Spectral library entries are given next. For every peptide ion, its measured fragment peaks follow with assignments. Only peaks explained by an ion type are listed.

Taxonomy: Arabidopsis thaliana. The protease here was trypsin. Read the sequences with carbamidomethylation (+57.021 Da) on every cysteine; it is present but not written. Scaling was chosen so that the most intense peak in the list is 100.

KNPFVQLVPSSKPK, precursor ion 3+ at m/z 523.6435
147.112 : 2.4 (y1)
216.134 : 12.4 (int. SK)
244.166 : 7.3 (y2)
245.127 : 3.3 (int. PF)
272.124 : 3.3 (int. PSS)
322.191 : 24.1 (y6²⁺)
357.698 : 6.2 (b6²⁺)
400.215 : 17.8 (int. PSSK)
487.266 : 7.2 (b4)
546.323 : 7.5 (y5)
586.334 : 15.5 (b5)
643.376 : 100.0 (y6)
714.388 : 35.2 (b6)
742.452 : 5.6 (y7)
810.450 : 8.3 (b7-NH3)
827.471 : 31.3 (b7)
Confidence in the match: 99%

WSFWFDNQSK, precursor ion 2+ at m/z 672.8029
147.113 : 9.5 (y1)
159.092 : 84.3 (Imm-W)
246.125 : 11.4 (a2)
256.107 : 16.6 (b2-H2O)
274.121 : 23.3 (b2)
403.177 : 29.7 (b3-H2O)
591.270 : 23.4 (y5)
738.340 : 100.0 (y6)
924.422 : 71.7 (y7)
1071.482 : 58.8 (y8)
1158.524 : 46.9 (y9)
Confidence in the match: 99%

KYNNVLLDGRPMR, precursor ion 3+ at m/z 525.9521
175.118 : 8.6 (y1)
308.672 : 100.0 (y5²⁺)
328.158 : 7.0 (int. NNV)
403.211 : 12.7 (y3)
520.274 : 24.1 (parent-NH3³⁺)
585.824 : 24.0 (y10²⁺)
599.308 : 5.8 (y5-NH3)
616.331 : 9.7 (y5)
642.844 : 61.3 (y11²⁺)
715.862 : 7.4 (y12-NH3²⁺)
724.374 : 94.3 (y12²⁺)
827.424 : 6.3 (y7-NH3)
Confidence in the match: 99%